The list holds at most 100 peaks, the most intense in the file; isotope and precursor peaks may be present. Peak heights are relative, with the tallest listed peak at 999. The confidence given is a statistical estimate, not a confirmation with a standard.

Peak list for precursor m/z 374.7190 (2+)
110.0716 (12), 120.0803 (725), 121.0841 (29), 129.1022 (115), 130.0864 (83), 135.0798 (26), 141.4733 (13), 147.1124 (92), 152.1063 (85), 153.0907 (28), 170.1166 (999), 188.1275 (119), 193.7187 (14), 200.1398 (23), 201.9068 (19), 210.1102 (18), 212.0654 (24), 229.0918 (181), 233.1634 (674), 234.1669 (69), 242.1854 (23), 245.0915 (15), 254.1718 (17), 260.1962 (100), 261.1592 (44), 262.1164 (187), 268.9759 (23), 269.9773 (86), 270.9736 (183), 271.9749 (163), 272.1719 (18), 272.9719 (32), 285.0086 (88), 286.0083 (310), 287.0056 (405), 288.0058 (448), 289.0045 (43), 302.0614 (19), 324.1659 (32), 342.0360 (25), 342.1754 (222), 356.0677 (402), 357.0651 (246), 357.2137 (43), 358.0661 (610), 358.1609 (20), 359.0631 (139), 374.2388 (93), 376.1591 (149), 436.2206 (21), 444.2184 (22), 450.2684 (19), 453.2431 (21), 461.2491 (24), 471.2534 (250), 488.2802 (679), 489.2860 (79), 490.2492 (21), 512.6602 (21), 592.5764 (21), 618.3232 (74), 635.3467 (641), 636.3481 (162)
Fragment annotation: 147.11: y1 +K, 260.20: y2 +L, 488.28: y4 +NN, 635.35: y5 +F, 261.16: b2 +LF, 129.10: y1-H2O, 130.09: y1-NH3, 242.19: y2-H2O, 357.21: y3-NH3, 471.25: y4-NH3, 618.32: y5-NH3, 233.16: a2, 342.18: internal-NNL, 376.16: internal-FNN, 120.08: imm. F, 121.08: imm. F+i, 234.17: a2+i, 489.29: y4+i, 636.35: y5+i
Possible identities:
* LFNNLK: 90%
Mods: none
Chemical formula: C35H57N9O9

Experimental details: Derived from Homo sapiens. Proteolytic enzyme: trypsin. Fragmentation = HCD.